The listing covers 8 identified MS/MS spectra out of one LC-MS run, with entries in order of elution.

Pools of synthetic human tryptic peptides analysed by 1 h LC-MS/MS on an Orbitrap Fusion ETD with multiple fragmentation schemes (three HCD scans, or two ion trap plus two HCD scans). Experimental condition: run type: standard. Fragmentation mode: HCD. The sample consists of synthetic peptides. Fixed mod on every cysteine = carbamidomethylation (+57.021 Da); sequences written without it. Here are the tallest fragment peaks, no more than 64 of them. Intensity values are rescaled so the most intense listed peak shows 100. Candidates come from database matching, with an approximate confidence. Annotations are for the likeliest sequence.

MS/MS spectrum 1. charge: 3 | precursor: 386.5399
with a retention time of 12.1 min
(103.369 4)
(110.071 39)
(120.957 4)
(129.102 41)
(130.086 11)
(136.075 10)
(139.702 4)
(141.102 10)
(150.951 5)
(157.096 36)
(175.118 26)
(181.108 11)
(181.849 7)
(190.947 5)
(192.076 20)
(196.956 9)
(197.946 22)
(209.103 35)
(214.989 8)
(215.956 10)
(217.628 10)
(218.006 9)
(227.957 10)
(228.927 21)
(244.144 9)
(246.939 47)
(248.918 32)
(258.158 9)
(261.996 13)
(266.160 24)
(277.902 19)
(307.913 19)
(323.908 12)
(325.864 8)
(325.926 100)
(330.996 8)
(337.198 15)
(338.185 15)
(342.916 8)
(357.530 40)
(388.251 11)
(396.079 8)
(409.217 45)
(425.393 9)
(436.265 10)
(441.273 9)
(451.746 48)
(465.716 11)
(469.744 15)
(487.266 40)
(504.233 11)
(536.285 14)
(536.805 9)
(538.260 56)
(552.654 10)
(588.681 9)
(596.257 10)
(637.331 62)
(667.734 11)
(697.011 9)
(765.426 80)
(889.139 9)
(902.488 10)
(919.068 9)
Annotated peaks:
- 110.071: immonium H
- 136.075: immonium Y
- 157.096: a2
- 175.118: y1
- 337.198: internal AHK
- 338.185: y2
- 357.530: y9+++
- 409.217: y3
- 436.265: internal AHKV
- 451.746: y7++
- 487.266: y8++
- 538.260: y4
- 637.331: y5
- 765.426: y6
- 902.488: y7
Best candidate: SPAHKVEAYR 99%
Mods: none
Precursor mass error: -0.9 ppm
Order taken from the database: none

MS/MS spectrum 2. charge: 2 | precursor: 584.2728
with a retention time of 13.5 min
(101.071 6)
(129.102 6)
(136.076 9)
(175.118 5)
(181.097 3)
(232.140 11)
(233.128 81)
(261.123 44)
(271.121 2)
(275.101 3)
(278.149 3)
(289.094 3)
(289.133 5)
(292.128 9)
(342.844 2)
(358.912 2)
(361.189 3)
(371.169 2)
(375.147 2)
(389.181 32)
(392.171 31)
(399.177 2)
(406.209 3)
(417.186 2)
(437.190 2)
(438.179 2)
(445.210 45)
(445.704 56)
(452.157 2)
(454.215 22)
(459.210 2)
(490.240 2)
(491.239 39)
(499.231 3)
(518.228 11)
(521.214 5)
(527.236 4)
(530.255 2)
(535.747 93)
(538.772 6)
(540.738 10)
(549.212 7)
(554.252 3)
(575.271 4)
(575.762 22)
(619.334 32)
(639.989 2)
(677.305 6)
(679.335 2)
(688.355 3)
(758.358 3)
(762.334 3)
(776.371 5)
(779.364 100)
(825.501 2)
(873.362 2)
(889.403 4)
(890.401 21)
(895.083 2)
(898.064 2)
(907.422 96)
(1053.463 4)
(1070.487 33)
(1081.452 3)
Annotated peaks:
- 101.071: immonium Q
- 136.076: immonium Y
- 175.118: y1
- 232.140: y2
- 233.128: a2
- 261.123: b2
- 289.094: internal QC
- 289.133: internal CK
- 292.128: internal YQ
- 361.189: a3
- 371.169: b3-H2O
- 375.147: y3-NH3
- 389.181: b3
- 392.171: y3
- 445.704: y7-NH3++
- 452.157: internal YQC
- 454.215: y7++
- 491.239: y4
- 521.214: a4
- 527.236: y8-NH3++
- 535.747: y8++
- 549.212: b4
- 575.271: p-H2O++
- 575.762: p-NH3++
- 619.334: y5
- 677.305: b5
- 758.358: b6-H2O
- 762.334: y6-NH3
- 776.371: b6
- 779.364: y6
- 890.401: y7-NH3
- 907.422: y7
- 1053.463: y8-NH3
- 1070.487: y8
Best candidate: PYQCKVCGR 99%
Mods: only the fixed ones
Precursor mass error: -1.2 ppm
Order taken from the database: none

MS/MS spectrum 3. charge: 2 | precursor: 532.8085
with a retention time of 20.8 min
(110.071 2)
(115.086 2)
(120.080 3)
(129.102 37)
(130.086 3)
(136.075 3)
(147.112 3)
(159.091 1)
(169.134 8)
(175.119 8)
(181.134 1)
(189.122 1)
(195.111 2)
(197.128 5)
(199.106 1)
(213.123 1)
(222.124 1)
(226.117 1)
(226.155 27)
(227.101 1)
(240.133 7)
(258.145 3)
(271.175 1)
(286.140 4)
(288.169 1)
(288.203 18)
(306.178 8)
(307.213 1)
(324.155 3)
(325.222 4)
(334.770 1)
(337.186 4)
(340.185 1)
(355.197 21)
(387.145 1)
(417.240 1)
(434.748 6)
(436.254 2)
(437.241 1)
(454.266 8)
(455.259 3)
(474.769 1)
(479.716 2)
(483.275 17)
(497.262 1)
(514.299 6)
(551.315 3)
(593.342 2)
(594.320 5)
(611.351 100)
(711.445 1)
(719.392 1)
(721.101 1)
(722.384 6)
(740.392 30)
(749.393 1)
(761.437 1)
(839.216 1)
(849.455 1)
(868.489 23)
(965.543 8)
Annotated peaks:
- 169.134: a2
- 175.119: y1
- 195.111: internal PP
- 197.128: b2
- 199.106: internal EP-CO
- 226.155: internal PK
- 227.101: internal EP
- 240.133: internal KE-H2O
- 258.145: internal KE
- 271.175: y2-NH3
- 288.203: y2
- 306.178: y5++
- 307.213: b3-H2O
- 324.155: internal EPP
- 325.222: b3
- 337.186: internal PKE-H2O
- 340.185: internal PEI
- 355.197: internal PKE
- 417.240: y3
- 434.748: y7++
- 436.254: b4-H2O
- 437.241: b4-NH3
- 454.266: b4
- 483.275: y8++
- 514.299: y4
- 551.315: b5
- 593.342: y5-H2O
- 594.320: y5-NH3
- 611.351: y5
- 722.384: y6-H2O
- 740.392: y6
- 868.489: y7
- 965.543: y8
Best candidate: VPKEPPEIR 99%
Mods: none
Precursor mass error: -0.1 ppm
Order taken from the database: none

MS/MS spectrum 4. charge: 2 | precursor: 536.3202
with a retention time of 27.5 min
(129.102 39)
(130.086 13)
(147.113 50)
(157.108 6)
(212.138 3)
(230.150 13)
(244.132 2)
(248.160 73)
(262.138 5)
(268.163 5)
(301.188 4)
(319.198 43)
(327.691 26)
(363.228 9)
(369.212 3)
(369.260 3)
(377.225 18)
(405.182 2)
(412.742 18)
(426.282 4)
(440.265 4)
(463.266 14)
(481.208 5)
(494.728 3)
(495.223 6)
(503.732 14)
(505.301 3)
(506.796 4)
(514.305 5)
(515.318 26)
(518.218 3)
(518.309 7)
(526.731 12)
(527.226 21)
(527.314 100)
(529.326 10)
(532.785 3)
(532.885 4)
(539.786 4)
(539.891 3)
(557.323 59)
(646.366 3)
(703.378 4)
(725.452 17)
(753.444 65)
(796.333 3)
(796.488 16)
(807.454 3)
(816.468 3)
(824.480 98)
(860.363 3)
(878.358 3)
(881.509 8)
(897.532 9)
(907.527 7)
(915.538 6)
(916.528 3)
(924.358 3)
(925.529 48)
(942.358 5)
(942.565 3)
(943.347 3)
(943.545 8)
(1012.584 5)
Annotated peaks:
- 129.102: y1-H2O
- 130.086: y1-NH3
- 147.113: y1
- 230.150: y2-H2O
- 248.160: y2
- 268.163: internal PVA
- 301.188: y3-H2O
- 319.198: y3
- 327.691: b6++
- 369.212: internal PVAT
- 369.260: b3
- 377.225: b7++
- 412.742: b8++
- 426.282: b4
- 463.266: b9++
- 515.318: y5
- 527.314: p-H2O++
- 529.326: a5
- 557.323: b5
- 703.378: y7
- 725.452: a7
- 753.444: b7
- 796.488: a8
- 807.454: b8-NH3
- 816.468: y8
- 824.480: b8
- 897.532: a9
- 915.538: y9
- 925.529: b9
Best candidate: RVLGMPVATK 99%
Mods: none
Precursor mass error: -1.1 ppm
Order taken from the database: none

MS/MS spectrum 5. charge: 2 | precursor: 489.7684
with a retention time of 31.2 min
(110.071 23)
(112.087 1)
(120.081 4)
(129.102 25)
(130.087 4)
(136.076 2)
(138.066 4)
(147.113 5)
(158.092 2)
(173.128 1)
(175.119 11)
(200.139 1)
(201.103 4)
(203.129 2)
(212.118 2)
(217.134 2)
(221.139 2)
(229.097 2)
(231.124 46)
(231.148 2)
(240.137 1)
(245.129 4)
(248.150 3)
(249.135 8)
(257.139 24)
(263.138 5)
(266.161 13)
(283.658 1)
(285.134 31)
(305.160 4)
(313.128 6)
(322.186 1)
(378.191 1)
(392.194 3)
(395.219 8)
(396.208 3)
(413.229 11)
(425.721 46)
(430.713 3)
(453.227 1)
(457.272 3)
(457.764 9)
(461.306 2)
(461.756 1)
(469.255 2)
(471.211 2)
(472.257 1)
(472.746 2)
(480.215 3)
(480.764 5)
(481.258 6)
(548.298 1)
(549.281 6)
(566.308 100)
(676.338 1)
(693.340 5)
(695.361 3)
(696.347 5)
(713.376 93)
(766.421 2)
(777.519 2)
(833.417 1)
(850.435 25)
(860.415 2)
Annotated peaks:
- 110.071: immonium H
- 112.087: immonium R-NH3
- 120.081: immonium F
- 158.092: y1-NH3
- 175.119: y1
- 217.134: internal FP-CO
- 245.129: internal FP
- 248.150: b2-H2O
- 249.135: b2-NH3
- 257.139: internal HF-CO
- 266.161: b2
- 283.658: y4++
- 285.134: internal HF
- 305.160: y2-NH3
- 322.186: y2
- 392.194: internal FPF
- 395.219: b3-H2O
- 413.229: b3
- 425.721: y6++
- 469.255: y3
- 480.764: p-H2O++
- 481.258: p-NH3++
- 548.298: y4-H2O
- 549.281: y4-NH3
- 566.308: y4
- 696.347: y5-NH3
- 713.376: y5
- 850.435: y6
Best candidate: KHFPFFR 99%
Mods: none
Precursor mass error: -1.3 ppm
Order taken from the database: none

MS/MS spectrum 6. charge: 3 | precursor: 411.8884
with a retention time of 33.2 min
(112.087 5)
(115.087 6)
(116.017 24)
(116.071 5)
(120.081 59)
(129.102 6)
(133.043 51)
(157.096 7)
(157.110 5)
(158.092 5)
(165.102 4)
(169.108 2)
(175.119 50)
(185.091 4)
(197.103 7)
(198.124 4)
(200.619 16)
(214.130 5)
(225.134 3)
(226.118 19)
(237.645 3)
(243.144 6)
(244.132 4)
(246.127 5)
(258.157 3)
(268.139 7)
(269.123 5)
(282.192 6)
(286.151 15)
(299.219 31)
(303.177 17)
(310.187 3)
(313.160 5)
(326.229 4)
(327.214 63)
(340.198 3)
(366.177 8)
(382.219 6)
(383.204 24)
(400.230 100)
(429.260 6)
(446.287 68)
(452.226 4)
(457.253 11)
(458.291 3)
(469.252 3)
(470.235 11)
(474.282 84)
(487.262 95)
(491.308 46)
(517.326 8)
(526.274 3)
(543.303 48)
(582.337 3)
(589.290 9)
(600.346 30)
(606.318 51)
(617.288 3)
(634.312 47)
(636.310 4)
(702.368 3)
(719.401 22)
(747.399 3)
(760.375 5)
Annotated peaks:
- 112.087: immonium R-NH3
- 120.081: immonium F
- 133.043: immonium C(cam)
- 157.096: internal SP-CO
- 157.110: y1-H2O
- 158.092: y1-NH3
- 175.119: y1
- 185.091: internal SP
- 197.103: b2-NH3
- 198.124: internal PQ-CO
- 200.619: y3++
- 214.130: b2
- 226.118: internal PQ
- 237.645: b4++
- 244.132: y4++
- 286.151: y2-NH3
- 299.219: a3
- 303.177: y2
- 310.187: b3-NH3
- 327.214: b3
- 382.219: y3-H2O
- 383.204: y3-NH3
- 400.230: y3
- 446.287: a4
- 457.253: b4-NH3
- 469.252: y4-H2O
- 470.235: y4-NH3
- 474.282: b4
- 487.262: y4
- 582.337: y5-H2O
- 600.346: y5
- 606.318: a5
- 617.288: b5-NH3
- 634.312: b5
- 719.401: a6
- 747.399: b6
- 760.375: y6
Best candidate: RGIFCISPQR 99%
Mods: only the fixed ones
Precursor mass error: -1.2 ppm
Order taken from the database: R1-G2

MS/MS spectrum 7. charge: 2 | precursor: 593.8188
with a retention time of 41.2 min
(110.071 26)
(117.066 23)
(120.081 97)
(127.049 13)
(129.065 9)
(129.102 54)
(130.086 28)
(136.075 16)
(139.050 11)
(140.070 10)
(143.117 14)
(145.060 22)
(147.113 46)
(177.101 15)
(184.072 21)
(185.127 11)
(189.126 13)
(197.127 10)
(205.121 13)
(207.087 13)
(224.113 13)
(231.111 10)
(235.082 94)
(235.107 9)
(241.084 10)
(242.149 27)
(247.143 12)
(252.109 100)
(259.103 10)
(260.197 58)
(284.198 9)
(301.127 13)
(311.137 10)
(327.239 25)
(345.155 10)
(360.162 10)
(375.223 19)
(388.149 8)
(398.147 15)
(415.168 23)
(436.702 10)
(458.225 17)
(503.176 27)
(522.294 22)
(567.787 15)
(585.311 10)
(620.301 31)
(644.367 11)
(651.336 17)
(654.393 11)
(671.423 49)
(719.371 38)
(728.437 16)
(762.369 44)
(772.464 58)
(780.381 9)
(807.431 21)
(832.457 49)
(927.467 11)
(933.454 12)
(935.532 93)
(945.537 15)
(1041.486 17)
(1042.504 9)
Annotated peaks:
- 110.071: immonium H
- 129.102: y1-H2O
- 130.086: y1-NH3
- 136.075: immonium Y
- 147.113: y1
- 224.113: a2
- 235.082: b2-NH3
- 252.109: b2
- 398.147: b3-NH3
- 415.168: b3
- 585.311: p-NH3++
- 654.393: y6-NH3
- 671.423: y6
- 772.464: y7
- 935.532: y8
Best candidate: NHYTPVRTAK 90%
Mods: none
Precursor mass error: -2.0 ppm
Order taken from the database: N1-H2, P5-A9

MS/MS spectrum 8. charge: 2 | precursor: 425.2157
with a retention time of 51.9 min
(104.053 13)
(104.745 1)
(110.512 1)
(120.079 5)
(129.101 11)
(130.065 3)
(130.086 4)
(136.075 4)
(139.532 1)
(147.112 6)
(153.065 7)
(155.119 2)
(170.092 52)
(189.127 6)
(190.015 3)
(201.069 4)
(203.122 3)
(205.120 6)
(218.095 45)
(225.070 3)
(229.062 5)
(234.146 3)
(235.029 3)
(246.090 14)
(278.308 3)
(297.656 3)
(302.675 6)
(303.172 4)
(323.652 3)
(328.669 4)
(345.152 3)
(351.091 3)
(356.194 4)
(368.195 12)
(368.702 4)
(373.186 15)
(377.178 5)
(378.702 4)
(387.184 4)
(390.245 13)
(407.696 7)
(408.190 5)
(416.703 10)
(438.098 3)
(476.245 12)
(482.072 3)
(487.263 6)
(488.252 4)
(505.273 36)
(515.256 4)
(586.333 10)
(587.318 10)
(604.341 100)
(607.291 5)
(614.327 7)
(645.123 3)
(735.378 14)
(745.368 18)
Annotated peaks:
- 104.053: immonium M
- 129.101: y1-H2O
- 130.086: y1-NH3
- 147.112: y1
- 218.095: a2
- 229.062: b2-NH3
- 234.146: y2
- 246.090: b2
- 302.675: y5++
- 368.195: y6++
- 390.245: y3
- 416.703: p-NH3++
- 487.263: y4-H2O
- 488.252: y4-NH3
- 505.273: y4
- 586.333: y5-H2O
- 587.318: y5-NH3
- 604.341: y5
- 735.378: y6
Best candidate: NMVDRSK 99%
Mods: none
Precursor mass error: -0.7 ppm
Order taken from the database: none